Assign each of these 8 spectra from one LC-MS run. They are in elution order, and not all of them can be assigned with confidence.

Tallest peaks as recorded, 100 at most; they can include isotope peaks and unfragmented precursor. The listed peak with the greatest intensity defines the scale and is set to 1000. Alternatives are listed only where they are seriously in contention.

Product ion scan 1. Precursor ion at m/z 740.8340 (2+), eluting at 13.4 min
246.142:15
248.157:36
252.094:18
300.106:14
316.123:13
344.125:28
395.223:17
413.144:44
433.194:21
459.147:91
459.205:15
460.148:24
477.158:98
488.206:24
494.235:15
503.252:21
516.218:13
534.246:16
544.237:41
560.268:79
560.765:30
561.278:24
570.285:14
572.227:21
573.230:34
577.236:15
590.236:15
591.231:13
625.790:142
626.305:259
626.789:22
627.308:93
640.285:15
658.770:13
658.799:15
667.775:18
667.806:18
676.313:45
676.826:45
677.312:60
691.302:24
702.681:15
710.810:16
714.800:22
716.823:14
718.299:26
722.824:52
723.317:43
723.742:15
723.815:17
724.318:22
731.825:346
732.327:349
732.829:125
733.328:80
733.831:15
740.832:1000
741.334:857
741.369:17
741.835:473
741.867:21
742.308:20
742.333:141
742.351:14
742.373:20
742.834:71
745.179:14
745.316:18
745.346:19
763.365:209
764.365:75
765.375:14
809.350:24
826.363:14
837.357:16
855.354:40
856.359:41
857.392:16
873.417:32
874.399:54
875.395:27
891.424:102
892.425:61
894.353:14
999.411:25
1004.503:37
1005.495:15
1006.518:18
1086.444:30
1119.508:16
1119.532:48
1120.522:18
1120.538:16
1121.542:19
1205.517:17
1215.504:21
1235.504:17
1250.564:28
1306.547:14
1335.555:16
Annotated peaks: 248.16: y2 +TK, 395.22: y3 +F, 626.31: y6 +GSS, 763.37: y7 +H, 891.42: y8 +Q, 1004.50: y9 +L, 1119.53: y10 +D, 560.27: y10(2+), 1250.56: y11 +M, 625.79: y11(2+), 676.31: y12(2+) +T, 477.16: b4, 590.24: b5 +L, 718.30: b6 +Q, 855.35: b7 +H, 999.41: b9 +GS, 1086.44: b10 +S, 667.78: b12(2+) +FT, 745.35: y7-18, 873.42: y8-18, 874.40: y8-17, 494.24: y9-17(2+), 667.81: y12-17(2+), 344.13: b3-18, 459.15: b4-18, 572.23: b5-18, 837.36: b7-18, 894.35: b8-18, 1215.50: b11-18, 658.77: b12-18(2+), 731.83: precursor-18(2+), 732.33: precursor-17(2+), 740.83: precursor(2+), 460.15: b4-18+i, 560.77: y10(2+)+i, 627.31: y6+i, 732.83: precursor-17(2+)+i, 733.33: precursor-17(2+)+2i, 733.83: precursor-17(2+)+3i, 741.33: precursor(2+)+i, 741.84: precursor(2+)+2i, 742.33: precursor(2+)+3i, 764.37: y7+i, 765.38: y7+2i, 856.36: b7+i, 875.40: y8-17+i, 892.43: y8+i, 1120.54: y10+i, 1121.54: y10+2i
Ranked matches:
#1 ETMDLQHGSSFTK - very high, 99%
Modified residues: none; Intensity explained: 83%; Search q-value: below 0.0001; Order not fixed by the main ion series: G8-S9

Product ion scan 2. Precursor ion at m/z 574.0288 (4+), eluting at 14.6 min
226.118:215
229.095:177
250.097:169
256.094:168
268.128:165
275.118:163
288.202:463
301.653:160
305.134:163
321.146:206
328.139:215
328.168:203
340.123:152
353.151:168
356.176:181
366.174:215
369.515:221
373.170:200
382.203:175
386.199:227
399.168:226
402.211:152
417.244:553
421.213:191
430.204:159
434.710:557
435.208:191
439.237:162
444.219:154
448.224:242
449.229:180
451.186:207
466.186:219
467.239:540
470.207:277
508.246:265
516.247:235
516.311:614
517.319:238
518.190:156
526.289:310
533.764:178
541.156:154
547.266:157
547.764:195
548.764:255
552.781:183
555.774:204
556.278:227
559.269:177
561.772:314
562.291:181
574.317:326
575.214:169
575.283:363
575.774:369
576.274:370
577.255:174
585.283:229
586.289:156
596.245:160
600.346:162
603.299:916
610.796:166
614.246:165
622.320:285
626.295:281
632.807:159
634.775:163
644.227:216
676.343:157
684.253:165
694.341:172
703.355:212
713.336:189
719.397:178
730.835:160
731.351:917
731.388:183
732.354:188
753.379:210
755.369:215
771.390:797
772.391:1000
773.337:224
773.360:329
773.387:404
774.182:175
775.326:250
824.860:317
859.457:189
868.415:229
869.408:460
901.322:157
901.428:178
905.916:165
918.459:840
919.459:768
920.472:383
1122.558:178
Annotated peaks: 288.20: y2 +LR, 417.24: y3 +E, 516.31: y4 +V, 771.39: y7 +GS[-18.0106]E, 386.20: y7(2+), 918.46: y8 +F, 353.15: b3 +HQS, 603.30: b5 +LH, 731.35: b6 +Q, 366.17: b6(2+), 868.42: b7 +H, 434.71: b7(2+), 547.27: b9(2+) +PQ, 575.77: b10(2+) +G, 508.25: b13(3+) +PQF, 626.30: b17(3+), 753.38: y7-18, 901.43: y8-17, 773.36: y14-17(2+), 905.92: y16-17(2+), 448.22: b4-18, 585.28: b5-18, 713.34: b6-18, 703.36: a6, 256.09: GS[-18.0106]E internal, 430.20: GPQF internal, 435.21: b7(2+)+i, 517.32: y4+i, 547.76: b9(2+)+i, 576.27: b10(2+)+i, 586.29: b5-18+i, 732.35: b6+i, 919.46: y8+i
Ranked matches:
#1 HQSLHQHPQGPQFGS[-18.0106]EVELR - low, 50%
#2 HQSLHQHPQGPQFGSE[-18.0106]VELR - low, 40%
Same sequence; the site is what is uncertain.

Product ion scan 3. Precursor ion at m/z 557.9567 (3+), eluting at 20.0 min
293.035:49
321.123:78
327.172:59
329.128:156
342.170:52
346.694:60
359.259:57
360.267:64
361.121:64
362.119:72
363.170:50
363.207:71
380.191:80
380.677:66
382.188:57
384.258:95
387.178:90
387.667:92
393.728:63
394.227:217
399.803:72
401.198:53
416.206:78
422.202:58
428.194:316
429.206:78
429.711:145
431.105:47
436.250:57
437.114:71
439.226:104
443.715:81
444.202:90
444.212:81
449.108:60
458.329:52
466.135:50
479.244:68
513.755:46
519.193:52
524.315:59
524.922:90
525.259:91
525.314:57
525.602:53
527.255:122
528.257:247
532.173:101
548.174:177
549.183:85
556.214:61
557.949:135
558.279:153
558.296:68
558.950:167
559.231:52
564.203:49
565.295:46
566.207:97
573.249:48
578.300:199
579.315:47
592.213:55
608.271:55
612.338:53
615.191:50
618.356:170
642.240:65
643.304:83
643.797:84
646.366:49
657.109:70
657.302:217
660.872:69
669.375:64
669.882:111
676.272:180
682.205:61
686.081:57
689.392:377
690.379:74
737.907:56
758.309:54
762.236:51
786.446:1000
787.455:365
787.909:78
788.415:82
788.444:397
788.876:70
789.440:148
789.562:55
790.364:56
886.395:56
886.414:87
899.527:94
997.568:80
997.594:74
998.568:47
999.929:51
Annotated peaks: 359.26: y3 +VLK, 458.33: y4 +V, 618.36: y5 +C[+57.0215], 689.39: y6 +A, 786.45: y7 +P, 393.73: y7(2+), 899.53: y8 +I, 479.24: y13(3+), 548.17: b5, 676.27: b6 +K, 886.41: b8 +PI, 443.72: b8(2+), 657.30: b12(2+), 669.38: y13-98(2+), 737.91: y14-98(2+), 578.30: b6-98, 788.44: b8-98, 428.19: PAC[+57.0215]V internal, 444.21: b8(2+)+i, 787.46: y7+i
Ranked matches:
#1 VHS[+79.9663]SGKPIPAC[+57.0215]VVLK - moderate, 70%
#2 VHSS[+79.9663]GKPIPAC[+57.0215]VVLK - very low, 25%
Same sequence; the site is what is uncertain.

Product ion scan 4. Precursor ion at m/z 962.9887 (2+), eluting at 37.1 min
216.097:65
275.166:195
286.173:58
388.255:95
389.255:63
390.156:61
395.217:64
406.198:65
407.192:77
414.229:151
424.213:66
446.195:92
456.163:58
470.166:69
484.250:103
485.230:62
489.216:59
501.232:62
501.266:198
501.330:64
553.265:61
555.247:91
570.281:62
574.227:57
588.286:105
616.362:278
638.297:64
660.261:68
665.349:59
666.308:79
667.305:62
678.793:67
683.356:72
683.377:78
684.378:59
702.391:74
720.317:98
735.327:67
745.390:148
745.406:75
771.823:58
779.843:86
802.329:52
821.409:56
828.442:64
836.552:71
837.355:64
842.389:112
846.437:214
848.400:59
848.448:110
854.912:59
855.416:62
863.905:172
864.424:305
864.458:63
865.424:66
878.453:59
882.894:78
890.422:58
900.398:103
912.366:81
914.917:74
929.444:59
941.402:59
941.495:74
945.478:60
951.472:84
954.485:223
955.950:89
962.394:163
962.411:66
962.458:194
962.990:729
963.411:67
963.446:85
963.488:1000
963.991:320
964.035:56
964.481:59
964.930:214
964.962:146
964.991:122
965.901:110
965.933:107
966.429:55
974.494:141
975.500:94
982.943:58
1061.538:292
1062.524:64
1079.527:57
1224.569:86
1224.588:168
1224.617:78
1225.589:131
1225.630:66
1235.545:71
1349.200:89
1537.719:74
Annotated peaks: 275.17: y3 +AGK, 388.26: y4 +I, 501.33: y5 +L, 616.36: y6 +N[+0.9840], 745.41: y7 +E, 974.49: y9 +QT, 1061.54: y10 +S, 1224.62: y11 +Y, 863.91: y16(2+), 286.17: b3 +VVS, 414.23: b4 +Q, 501.27: b5 +S, 588.29: b6 +S, 864.46: b8 +IY, 951.47: b9 +S, 1079.53: b10 +Q, 1537.72: b14, 828.44: y8-18, 854.91: y16-18(2+), 570.28: b6-18, 683.38: b7-18, 846.44: b8-18, 954.49: precursor-17(2+), 962.99: precursor(2+), 390.16: SQSS internal, 684.38: b7-18+i, 855.42: y16-18(2+)+i, 963.49: precursor(2+)+i, 963.99: precursor(2+)+2i, 975.50: y9+i, 1225.63: y11+i
Ranked matches:
#1 VVSQSSIYSQTEN[+0.9840]LIAGK - very high, 99%
Modified residues: deamidation on N13; Intensity explained: 47%; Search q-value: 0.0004; Order not fixed by the main ion series: A16-K18

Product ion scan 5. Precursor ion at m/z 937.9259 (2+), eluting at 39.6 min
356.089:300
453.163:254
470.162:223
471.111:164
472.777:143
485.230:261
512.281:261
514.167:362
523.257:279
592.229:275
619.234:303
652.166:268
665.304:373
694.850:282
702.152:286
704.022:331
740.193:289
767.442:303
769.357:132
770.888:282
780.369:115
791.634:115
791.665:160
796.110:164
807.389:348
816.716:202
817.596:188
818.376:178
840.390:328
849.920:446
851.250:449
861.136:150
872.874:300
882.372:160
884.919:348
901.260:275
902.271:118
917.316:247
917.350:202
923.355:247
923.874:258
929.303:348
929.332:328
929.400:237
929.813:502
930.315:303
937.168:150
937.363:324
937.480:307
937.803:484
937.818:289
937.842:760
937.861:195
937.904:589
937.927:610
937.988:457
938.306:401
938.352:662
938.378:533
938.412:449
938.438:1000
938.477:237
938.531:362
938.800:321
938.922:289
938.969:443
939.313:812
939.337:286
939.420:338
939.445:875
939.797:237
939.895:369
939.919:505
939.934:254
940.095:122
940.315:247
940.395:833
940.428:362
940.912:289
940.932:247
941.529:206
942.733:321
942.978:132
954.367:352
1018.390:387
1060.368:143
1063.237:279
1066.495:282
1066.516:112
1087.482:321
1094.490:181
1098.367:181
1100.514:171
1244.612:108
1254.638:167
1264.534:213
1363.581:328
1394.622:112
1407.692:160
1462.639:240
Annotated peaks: 470.16: y3 +YQC[+57.0215], 769.36: y6 +ISV, 1264.53: y10, 1363.58: y11 +V, 1462.64: y12 +V, 512.28: b5, 694.85: b13-17(2+), 840.39: b15-17(2+), 937.93: precursor(2+)
Ranked matches:
#1 NGQLVVDNHEISVYQC[+57.0215] - low, 60%

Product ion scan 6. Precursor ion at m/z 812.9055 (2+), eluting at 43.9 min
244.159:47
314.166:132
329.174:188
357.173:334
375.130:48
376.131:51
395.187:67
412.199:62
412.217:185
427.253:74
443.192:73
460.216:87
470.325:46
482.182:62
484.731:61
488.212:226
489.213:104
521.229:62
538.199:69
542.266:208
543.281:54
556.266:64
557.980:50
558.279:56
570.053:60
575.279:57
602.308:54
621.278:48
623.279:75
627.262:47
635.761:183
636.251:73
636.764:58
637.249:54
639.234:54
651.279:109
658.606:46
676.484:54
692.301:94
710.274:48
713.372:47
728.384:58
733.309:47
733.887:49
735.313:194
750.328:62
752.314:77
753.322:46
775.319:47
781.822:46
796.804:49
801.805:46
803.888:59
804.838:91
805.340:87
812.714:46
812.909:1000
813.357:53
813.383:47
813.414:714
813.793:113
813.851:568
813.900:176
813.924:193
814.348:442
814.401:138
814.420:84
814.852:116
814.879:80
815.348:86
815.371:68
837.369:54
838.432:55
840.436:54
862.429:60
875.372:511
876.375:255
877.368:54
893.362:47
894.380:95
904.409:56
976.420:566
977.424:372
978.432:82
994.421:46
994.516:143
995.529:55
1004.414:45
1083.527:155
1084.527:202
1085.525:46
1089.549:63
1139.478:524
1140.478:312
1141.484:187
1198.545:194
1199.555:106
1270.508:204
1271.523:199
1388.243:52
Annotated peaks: 244.16: y2 +PK, 1083.53: y9, 542.27: y9(2+), 1198.55: y10 +D, 314.17: b3 +AEL, 427.25: b4 +I, 484.73: y8-18(2+), 803.89: precursor-18(2+), 1084.53: y9+i, 1085.53: y9+2i, 1199.56: y10+i
Ranked matches:
#1 AELIDPSFQWHGPK - low, 50%

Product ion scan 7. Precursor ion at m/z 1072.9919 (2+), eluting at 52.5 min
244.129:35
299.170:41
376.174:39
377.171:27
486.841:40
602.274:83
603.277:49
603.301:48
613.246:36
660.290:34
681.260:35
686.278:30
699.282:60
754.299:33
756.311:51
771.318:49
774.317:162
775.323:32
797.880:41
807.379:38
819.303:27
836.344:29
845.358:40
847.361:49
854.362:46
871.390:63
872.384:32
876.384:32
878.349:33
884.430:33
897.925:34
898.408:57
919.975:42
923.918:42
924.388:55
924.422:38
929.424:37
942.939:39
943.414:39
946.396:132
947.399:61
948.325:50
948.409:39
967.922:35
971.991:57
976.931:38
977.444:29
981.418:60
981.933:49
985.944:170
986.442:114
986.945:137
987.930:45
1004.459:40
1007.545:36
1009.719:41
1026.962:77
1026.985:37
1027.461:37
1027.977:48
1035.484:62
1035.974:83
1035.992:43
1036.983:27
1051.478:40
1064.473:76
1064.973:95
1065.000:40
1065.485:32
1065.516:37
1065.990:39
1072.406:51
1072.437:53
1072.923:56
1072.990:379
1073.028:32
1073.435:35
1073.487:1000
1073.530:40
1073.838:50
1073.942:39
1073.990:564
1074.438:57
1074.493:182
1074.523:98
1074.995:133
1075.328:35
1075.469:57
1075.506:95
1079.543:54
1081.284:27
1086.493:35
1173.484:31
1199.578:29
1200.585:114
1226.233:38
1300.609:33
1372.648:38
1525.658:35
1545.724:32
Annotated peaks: 376.17: y4, 602.27: y6 +PE, 774.32: y8 +N[+0.9840]G, 845.36: y9 +A, 946.40: y10 +T, 1525.66: y15, 923.92: y18(2+) +PSH, 299.17: b3 +ALN, 898.41: b8, 1086.49: b10 +ST, 1199.58: b11 +I, 1300.61: b12 +T, 985.94: b19(2+), 1035.48: b20(2+) +V, 244.13: y3-18, 756.31: y8-18, 876.38: b17-18(2+), 976.93: b19-18(2+), 977.44: b19-17(2+), 1026.96: b20-17(2+), 1064.47: precursor-17(2+), 1072.99: precursor(2+), 603.28: y6+i, 775.32: y8+i, 924.42: y18(2+)+i, 947.40: y10+i, 948.41: y10+2i, 986.44: b19(2+)+i, 986.95: b19(2+)+2i, 1027.46: b20-17(2+)+i, 1035.99: b20(2+)+i, 1064.97: precursor-17(2+)+i
Ranked matches:
#1 ALNPSHFMSTITAN[+0.9840]GPENSVG - very high, 98%
Modified residues: deamidation on N14; Intensity explained: 33%; Order not fixed by the main ion series: A1-N3, P4-H6, F7-M8, S9-T10, N14-G15, P16-E17, N18-S19

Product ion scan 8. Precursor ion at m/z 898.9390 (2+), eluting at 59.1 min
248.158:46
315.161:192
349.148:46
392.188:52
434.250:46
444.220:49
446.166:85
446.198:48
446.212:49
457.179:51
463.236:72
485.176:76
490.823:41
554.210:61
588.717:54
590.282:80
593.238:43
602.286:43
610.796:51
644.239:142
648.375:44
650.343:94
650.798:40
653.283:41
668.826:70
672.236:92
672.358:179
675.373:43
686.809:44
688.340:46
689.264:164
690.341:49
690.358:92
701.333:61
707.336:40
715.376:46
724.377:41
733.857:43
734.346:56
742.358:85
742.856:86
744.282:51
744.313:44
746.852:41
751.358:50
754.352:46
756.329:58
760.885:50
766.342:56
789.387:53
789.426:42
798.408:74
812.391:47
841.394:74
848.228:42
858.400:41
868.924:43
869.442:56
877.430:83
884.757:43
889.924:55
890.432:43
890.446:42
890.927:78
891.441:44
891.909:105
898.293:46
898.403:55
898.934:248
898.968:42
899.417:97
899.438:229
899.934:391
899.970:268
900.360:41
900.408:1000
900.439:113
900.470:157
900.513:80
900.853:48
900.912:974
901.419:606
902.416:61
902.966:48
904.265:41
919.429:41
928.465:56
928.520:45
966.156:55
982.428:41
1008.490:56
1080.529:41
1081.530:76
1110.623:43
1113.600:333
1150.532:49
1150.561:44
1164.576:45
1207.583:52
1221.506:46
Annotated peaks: 434.25: y3 +LMK[+43.0058], 1008.49: y8, 1150.56: y10 +AA, 1207.58: y11 +G, 798.41: y14(2+) +LFQ, 315.16: b3 +SNL, 590.28: b5 +FQ, 789.39: b8 +GAA, 444.22: b4-18, 701.33: b7-17, 889.92: precursor-18(2+), 890.45: precursor-17(2+), 898.93: precursor(2+), 890.43: precursor-18(2+)+i, 890.93: precursor-18(2+)+2i, 899.44: precursor(2+)+i, 899.93: precursor(2+)+2i
Ranked matches:
#1 SNLFQGAAEETKSLMK[+43.0058] - very low, 30%

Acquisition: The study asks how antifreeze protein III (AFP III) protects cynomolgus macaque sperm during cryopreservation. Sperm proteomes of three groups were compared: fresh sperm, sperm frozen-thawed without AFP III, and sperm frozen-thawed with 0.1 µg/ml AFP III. Sample details: organism: Macaca fascicularis; material: sperm. Proteins were cut into peptides with trypsin. Instrument for these spectra: timsTOF Pro.